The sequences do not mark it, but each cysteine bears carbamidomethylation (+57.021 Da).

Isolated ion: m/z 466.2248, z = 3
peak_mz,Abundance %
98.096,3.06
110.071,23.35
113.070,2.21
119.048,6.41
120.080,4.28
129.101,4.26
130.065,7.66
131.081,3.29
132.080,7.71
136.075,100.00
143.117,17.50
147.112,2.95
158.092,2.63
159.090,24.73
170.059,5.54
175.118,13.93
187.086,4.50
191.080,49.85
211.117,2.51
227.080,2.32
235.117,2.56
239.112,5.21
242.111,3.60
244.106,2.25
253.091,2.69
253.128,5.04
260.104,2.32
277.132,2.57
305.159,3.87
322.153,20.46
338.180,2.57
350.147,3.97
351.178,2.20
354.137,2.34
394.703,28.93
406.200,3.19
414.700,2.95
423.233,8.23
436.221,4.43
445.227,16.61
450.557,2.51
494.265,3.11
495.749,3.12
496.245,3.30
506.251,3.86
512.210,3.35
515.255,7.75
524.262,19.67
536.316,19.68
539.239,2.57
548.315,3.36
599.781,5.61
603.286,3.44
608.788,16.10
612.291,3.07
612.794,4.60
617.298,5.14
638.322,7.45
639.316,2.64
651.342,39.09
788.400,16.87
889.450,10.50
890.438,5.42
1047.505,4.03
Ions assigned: 175.118 y1 +R, 423.233 y3 +TF, 536.316 y4 +L, 651.342 y5 +D, 788.400 y6 +H, 394.703 y6++, 889.450 y7 +T, 445.227 y7++, 495.749 y8++ +T, 1047.505 y9 +G, 524.262 y9++, 617.298 y10++ +W, 350.147 b2 +YW, 158.092 y1-NH3, 305.159 y2-NH3, 436.221 y7-H2O++, 515.255 y9-H2O++, 608.788 y10-NH3++, 322.153 a2, 211.117 internal TH-CO, 239.112 internal TH, 244.106 internal WG, 253.091 internal HD, 354.137 internal THD, 110.071 imm H, 120.080 imm F, 136.075 imm Y, 159.090 imm W
Ranking:
  YWGTTHDLTFR (almost certain, 99%)
Elemental formula: C65H89N17O18
Monoisotopic mass: 1395.6571 Da
Mass error: -3.3 ppm
Cleavages seen: 9 of 10
Protein's organism: Homo sapiens
Order taken from the database: T9-F10

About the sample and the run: The biological source of the sample is Homo sapiens. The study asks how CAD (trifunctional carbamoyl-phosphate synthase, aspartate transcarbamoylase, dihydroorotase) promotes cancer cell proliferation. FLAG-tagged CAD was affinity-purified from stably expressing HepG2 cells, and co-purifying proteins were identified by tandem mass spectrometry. Conditions of this sample: strain: HepG2; material: cell lysate; genotype: stable expression of FLAG-tagged CAD; treatment: pull-down with bait FLAG-CAD; extract: anti-FLAG M2 affinity purification, on-bead tryptic digest. Proteins were proteolysed with trypsin. For these measurements the instrument was Q Exactive and fragmentation was done by HCD.